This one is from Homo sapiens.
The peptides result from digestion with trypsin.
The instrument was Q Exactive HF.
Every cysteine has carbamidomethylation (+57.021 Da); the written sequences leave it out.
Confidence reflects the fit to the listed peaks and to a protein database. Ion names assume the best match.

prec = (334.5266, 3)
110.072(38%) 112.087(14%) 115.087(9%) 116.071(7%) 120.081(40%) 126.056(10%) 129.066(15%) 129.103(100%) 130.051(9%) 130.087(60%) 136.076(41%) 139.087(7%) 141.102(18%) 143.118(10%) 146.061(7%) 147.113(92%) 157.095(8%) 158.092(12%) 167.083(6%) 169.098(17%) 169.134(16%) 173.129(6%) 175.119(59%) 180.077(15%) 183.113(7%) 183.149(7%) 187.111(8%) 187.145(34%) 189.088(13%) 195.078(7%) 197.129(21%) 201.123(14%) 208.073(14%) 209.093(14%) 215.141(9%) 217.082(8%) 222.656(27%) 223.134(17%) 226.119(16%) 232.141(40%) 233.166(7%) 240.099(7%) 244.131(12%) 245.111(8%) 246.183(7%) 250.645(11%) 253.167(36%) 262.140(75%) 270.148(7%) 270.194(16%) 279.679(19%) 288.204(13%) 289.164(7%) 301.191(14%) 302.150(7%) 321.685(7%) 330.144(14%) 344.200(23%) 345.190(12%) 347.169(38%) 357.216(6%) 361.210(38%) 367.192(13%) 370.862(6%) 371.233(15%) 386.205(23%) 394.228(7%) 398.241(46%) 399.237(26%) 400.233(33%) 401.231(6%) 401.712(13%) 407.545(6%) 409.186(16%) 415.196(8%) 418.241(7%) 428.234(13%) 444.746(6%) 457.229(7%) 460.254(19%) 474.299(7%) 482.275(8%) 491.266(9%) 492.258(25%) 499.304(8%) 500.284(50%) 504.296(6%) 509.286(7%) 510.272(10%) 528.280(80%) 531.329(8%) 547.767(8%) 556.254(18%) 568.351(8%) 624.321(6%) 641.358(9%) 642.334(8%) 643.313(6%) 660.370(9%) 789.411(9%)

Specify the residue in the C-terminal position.
That is lysine (K).

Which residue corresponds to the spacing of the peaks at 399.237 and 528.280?
A difference of 129.043 is observed; it matches glutamate (E), residue mass 129.043.

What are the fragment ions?
112.09 imm. R-NH3; 129.10 y1-H2O+; 130.09 y1-NH3+; 147.11 y1+; 244.13 y2-H2O+; 253.17 b2-NH3+; 262.14 y2+; 270.19 b2+; 361.21 y3+; 399.24 b3+; 415.20 int REE; 428.23 b7++; 444.75 y7++; 457.23 int EIVD; 474.30 y4+; 500.28 a4+; 510.27 b4-H2O+; 528.28 b4+

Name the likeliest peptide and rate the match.
LREEIVDK
Probability: 99%

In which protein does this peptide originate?
Periplakin (PPL, O60437), residues 1251 to 1258.